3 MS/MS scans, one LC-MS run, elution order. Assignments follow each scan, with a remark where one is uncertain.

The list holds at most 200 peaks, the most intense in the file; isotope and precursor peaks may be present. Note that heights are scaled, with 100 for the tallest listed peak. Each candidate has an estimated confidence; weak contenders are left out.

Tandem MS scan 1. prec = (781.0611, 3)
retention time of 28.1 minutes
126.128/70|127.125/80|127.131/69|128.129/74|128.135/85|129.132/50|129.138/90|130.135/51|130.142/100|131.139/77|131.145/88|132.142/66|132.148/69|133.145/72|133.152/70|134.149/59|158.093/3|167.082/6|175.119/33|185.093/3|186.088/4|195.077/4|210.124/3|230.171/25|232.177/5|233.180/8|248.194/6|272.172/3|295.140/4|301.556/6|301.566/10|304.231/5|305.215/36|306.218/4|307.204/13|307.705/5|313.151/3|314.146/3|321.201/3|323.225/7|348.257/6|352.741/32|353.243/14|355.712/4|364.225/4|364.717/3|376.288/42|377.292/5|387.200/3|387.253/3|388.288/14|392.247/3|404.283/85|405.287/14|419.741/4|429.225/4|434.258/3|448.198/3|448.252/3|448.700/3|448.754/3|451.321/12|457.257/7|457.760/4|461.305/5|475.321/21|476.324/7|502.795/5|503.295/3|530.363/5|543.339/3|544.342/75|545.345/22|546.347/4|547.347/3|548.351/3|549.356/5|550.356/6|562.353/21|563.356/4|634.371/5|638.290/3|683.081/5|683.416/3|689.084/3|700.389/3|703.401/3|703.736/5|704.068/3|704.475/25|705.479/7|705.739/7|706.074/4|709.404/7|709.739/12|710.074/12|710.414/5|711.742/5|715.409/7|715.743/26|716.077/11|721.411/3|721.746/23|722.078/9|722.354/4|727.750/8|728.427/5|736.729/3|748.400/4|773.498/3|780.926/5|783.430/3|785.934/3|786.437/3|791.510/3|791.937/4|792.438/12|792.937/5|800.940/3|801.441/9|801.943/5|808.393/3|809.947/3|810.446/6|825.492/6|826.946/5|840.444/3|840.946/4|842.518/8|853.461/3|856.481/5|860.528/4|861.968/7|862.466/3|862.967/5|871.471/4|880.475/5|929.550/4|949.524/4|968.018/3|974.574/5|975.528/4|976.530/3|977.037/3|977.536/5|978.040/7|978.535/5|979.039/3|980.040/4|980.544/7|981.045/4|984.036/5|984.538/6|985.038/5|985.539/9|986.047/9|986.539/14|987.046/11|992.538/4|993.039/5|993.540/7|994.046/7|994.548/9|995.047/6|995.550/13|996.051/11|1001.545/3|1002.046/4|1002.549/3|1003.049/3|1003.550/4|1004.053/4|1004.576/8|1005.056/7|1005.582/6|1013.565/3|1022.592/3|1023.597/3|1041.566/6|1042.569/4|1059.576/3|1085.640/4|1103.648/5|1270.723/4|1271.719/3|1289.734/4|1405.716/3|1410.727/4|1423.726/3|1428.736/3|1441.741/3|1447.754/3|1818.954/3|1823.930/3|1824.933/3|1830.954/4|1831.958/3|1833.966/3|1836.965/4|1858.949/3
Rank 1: (tmtpro)-VASPS(ph)QGQVGSSS(ph)PK(tmtpro)R with an M+1 precursor (confidence 0.70); else (tmtpro)-VAS(ph)PSQGQVGSSS(ph)PK(tmtpro)R with an M+1 precursor (confidence 0.05)
The site of the modification is ambiguous.
Matched peaks for the first candidate: reporter 126.128 | reporter 127.125 | reporter 127.131 | reporter 128.129 | reporter 128.135 | reporter 129.132 | reporter 129.138 | reporter 130.135 | reporter 130.142 | reporter 131.139 | reporter 131.145 | reporter 132.142 | reporter 132.148 | reporter 133.145 | reporter 133.152 | reporter 134.149 | y1-NH3 158.093 | internal SP-H2O 167.082 | y1 175.119 | internal SP 185.093 | internal QG 186.088 | cleaved tag 305.215 | cleaved tag+i 306.218 | internal QGQ 314.146 | y3(2+) 352.741 | y3(2+)+i 353.243 | a1 376.288 | a1+i 377.292 | y4-H3PO4(2+) 387.253 | b1 404.283 | b1+i 405.287 | b2 475.321 | b2+i 476.324 | y7-H3PO4(2+) 502.795 | y7-H3PO4(2+)+i 503.295 | internal PK(tmtpro) 530.363 | b3-H2O 544.342 | b3-H2O+i 545.345 | b3-H2O+2i 546.347 | b3 562.353 | b3+i 563.356 | y3 704.475 | y3+i 705.479 | b5-H3PO4 728.427 | y4-H3PO4 773.498 | b5-H2O 808.393 | y4-H2O 853.461 | b6-H3PO4 856.481 | y5-H3PO4 860.528 | y4 871.471 | y7-H3PO4 1004.576 | y7-H3PO4+i 1005.582 | b8-H3PO4 1041.566 | b8-H3PO4+i 1042.569 | y8-H3PO4 1103.648

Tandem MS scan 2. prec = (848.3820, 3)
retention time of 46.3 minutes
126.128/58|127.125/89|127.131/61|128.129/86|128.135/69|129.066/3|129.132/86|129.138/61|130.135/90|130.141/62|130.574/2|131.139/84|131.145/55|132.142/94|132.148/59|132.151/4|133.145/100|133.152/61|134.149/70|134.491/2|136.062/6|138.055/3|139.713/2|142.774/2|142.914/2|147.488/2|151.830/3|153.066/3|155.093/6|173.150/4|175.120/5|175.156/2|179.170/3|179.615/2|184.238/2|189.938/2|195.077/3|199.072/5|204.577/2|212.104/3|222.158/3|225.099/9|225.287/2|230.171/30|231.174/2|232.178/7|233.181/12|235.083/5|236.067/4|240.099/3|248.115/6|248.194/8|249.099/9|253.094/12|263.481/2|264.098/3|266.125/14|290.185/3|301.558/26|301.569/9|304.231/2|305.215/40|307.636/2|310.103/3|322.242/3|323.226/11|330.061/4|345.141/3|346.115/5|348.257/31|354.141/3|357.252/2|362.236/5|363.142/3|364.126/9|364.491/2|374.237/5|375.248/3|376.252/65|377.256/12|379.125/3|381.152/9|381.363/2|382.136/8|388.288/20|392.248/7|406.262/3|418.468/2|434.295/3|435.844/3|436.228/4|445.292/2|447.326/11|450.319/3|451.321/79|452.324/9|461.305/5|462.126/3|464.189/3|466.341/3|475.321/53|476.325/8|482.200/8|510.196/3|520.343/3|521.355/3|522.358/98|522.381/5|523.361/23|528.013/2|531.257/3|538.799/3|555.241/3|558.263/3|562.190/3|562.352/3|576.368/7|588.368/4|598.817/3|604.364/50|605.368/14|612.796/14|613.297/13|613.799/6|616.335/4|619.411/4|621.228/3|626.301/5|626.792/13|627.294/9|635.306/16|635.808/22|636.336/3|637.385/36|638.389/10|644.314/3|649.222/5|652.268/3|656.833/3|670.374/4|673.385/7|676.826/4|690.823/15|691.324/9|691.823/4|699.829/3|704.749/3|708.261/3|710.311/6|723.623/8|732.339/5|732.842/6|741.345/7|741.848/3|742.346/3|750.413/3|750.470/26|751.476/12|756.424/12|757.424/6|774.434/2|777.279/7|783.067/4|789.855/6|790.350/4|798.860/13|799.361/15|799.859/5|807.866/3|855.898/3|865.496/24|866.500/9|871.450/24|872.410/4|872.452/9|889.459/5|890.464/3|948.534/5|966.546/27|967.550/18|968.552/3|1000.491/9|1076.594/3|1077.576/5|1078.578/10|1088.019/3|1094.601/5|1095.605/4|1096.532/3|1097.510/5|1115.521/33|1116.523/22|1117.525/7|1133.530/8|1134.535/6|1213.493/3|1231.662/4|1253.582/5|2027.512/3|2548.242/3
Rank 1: (tmtpro)-AVES(ph)T(ph)DEDHQTDLDAK(tmtpro) with an M+1 precursor (confidence 0.98)
Matched peaks: reporter 126.128 | reporter 127.125 | reporter 127.131 | reporter 128.129 | reporter 128.135 | reporter 129.132 | reporter 129.138 | reporter 130.135 | reporter 130.141 | reporter 131.139 | reporter 131.145 | reporter 132.142 | reporter 132.148 | reporter 132.151 | reporter 133.145 | reporter 133.152 | reporter 134.149 | internal DH-CO 225.099 | internal DH 253.094 | internal HQ 266.125 | cleaved tag 305.215 | internal QTD 345.141 | a1 348.257 | internal EDH-H2O 364.126 | b1 376.252 | b1+i 377.256 | internal DHQ 381.152 | internal EDH 382.136 | y1-NH3 434.295 | a2 447.326 | y1 451.321 | y1+i 452.324 | b2 475.321 | b2+i 476.325 | internal DHQT 482.200 | internal EDHQ 510.196 | y2 522.358 | y2+i 523.361 | y7-H2O(2+) 538.799 | a3 576.368 | b3 604.364 | b3+i 605.368 | y8(2+) 616.335 | y3 637.385 | y3+i 638.389 | b4-H3PO4 673.385 | y4 750.470 | y4+i 751.476 | y5 865.496 | y5+i 866.500 | y6-H2O 948.534 | y6 966.546 | y6+i 967.550 | y6+2i 968.552 | y7-H2O 1076.594 | y7-NH3 1077.576 | y7-NH3+i 1078.578 | y7 1094.601 | y7+i 1095.605 | b8-H3PO4 1213.493 | y8 1231.662

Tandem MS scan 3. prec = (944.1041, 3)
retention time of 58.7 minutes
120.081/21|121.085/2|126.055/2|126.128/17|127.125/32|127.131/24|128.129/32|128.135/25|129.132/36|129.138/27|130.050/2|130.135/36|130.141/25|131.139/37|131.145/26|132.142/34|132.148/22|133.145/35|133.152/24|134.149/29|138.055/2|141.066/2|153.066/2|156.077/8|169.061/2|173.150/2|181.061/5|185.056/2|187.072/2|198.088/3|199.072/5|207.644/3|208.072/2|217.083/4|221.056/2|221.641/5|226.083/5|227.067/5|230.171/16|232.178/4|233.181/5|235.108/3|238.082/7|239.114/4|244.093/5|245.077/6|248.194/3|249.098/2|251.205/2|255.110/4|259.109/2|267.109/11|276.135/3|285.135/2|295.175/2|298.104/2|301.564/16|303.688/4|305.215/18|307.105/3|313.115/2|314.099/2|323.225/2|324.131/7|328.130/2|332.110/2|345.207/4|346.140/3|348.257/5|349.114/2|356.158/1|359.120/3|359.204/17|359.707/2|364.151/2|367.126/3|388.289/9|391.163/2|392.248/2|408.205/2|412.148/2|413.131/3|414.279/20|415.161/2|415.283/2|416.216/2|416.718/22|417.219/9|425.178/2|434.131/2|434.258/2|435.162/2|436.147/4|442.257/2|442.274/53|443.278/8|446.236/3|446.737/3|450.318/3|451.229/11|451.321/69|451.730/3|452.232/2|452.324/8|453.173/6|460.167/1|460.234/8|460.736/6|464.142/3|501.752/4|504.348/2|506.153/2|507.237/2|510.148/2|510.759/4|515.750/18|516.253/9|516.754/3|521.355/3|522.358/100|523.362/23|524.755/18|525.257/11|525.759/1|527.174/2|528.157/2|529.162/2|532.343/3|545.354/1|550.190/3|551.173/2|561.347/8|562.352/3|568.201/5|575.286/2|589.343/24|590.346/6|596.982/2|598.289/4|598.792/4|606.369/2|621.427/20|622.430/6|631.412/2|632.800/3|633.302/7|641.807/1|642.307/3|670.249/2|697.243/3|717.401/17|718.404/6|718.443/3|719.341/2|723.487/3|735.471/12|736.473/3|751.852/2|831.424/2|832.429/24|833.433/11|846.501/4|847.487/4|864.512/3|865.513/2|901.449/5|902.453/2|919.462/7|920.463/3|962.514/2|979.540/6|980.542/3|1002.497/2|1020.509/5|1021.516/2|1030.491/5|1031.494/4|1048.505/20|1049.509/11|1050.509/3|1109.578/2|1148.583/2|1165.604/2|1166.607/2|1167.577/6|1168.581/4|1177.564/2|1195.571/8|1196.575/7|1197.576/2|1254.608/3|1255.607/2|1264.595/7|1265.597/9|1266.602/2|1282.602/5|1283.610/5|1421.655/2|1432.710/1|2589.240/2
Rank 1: (tmtpro)-HFQDSEFSSS(ph)QGEDENVAK(tmtpro) with an M+1 precursor (confidence 0.45); else (tmtpro)-HFQDSEFS(ph)SSQGEDENVAK(tmtpro) with an M+1 precursor (confidence 0.30); else (tmtpro)-HFQDSEFSS(ph)SQGEDENVAK(tmtpro) with an M+1 precursor (confidence 0.25)
The site of the modification is ambiguous.
Matched peaks for the first candidate: immonium F 120.081 | immonium F+i 121.085 | reporter 126.128 | reporter 127.125 | reporter 127.131 | reporter 128.129 | reporter 128.135 | reporter 129.132 | reporter 129.138 | reporter 130.135 | reporter 130.141 | reporter 131.139 | reporter 131.145 | reporter 132.142 | reporter 132.148 | reporter 133.145 | reporter 133.152 | reporter 134.149 | internal GE-H2O 169.061 | internal GE 187.072 | internal SE-H2O 199.072 | internal SE 217.083 | b1(2+) 221.641 | internal ED-H2O 227.067 | internal FS 235.108 | internal QD 244.093 | internal ED 245.077 | internal FQ 276.135 | b2(2+) 295.175 | cleaved tag 305.215 | internal DSE-H2O 314.099 | internal DSE 332.110 | internal SEF-H2O 346.140 | internal DEN 359.120 | b3(2+) 359.204 | b3(2+)+i 359.707 | internal SEF 364.151 | internal FQD 391.163 | b4-NH3(2+) 408.205 | a1 414.279 | a1+i 415.283 | b4(2+) 416.718 | b4(2+)+i 417.219 | b1 442.274 | b1+i 443.278 | b5-H2O(2+) 451.229 | y1 451.321 | b5-H2O(2+)+i 451.730 | b5-H2O(2+)+2i 452.232 | y1+i 452.324 | internal QDSE 460.167 | b5(2+) 460.234 | b5(2+)+i 460.736 | y2-H2O 504.348 | b6-H2O(2+) 515.750 | b6-H2O(2+)+i 516.253 | b6-H2O(2+)+2i 516.754 | y2 522.358 | y2+i 523.362 | b6(2+) 524.755 | b6(2+)+i 525.257 | b6(2+)+2i 525.759 | a2 561.347 | a2+i 562.352 | b2 589.343 | b2+i 590.346 | b7(2+) 598.289 | b7(2+)+i 598.792 | y3 621.427 | y3+i 622.430 | b8-H2O(2+) 632.800 | b8-H2O(2+)+i 633.302 | b8(2+) 641.807 | b8(2+)+i 642.307 | b3 717.401 | b3+i 718.404 | y4-NH3 718.443 | y4 735.471 | y4+i 736.473 | b4 832.429 | b4+i 833.433 | y5-H2O 846.501 | y5-NH3 847.487 | y5 864.512 | y5+i 865.513 | b5-H2O 901.449 | b5-H2O+i 902.453 | b5 919.462 | b5+i 920.463 | y6-NH3 962.514 | y6 979.540 | y6+i 980.542 | a6 1020.509 | a6+i 1021.516 | b6-H2O 1030.491 | b6-H2O+i 1031.494 | b6 1048.505 | b6+i 1049.509 | b6+2i 1050.509 | y8-NH3 1148.583 | y8 1165.604 | y8+i 1166.607 | a7 1167.577 | a7+i 1168.581 | b7-H2O 1177.564 | b7 1195.571 | b7+i 1196.575 | b7+2i 1197.576 | a8 1254.608 | a8+i 1255.607 | b8-H2O 1264.595 | b8-H2O+i 1265.597 | b8-H2O+2i 1266.602 | b8 1282.602 | b8+i 1283.610

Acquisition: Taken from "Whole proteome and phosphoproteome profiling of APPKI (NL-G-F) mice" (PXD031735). Organism of origin: Mus musculus. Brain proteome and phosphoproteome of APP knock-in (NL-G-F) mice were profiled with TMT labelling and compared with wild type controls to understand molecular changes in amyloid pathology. Recorded for this sample: material: brain. The protease here was trypsin. Fragmentation was carried out by HCD, with Q Exactive HF as the instrument.